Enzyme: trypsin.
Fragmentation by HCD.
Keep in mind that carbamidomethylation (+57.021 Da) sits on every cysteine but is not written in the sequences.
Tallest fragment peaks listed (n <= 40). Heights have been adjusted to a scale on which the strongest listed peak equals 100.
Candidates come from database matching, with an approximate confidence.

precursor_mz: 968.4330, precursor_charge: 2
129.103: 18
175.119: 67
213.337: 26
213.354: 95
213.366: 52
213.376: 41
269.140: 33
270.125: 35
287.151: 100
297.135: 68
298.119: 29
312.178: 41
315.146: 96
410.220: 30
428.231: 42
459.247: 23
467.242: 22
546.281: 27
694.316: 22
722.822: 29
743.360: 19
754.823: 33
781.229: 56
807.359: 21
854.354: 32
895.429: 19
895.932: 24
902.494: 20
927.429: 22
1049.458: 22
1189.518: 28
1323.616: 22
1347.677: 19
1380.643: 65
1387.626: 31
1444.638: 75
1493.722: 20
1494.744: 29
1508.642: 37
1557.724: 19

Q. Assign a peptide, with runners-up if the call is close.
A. QWIGPTGM[+15.9949]NQNM[+15.9949]SFHR (prob. 0.99)

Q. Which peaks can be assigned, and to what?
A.
ion	m/z
y1	175.12
a2	287.15
b2-H2O	297.14
b2-NH3	298.12
y2	312.18
b2	315.15
b3-H2O	410.22
b3	428.23
y3	459.25
b4-H2O	467.24
y4	546.28
y13-CH4SO^2	722.82
y6-CH4SO	743.36
y13^2	754.82
y6	807.36
y8	1049.46
y10-CH4SO	1189.52
y12-CH4SO	1387.63
y13-CH4SO	1444.64
y13	1508.64
y14-CH4SO	1557.72

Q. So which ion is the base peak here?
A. m/z 287.151 is a2: the first 2 residues (QW), charge 1+, minus CO.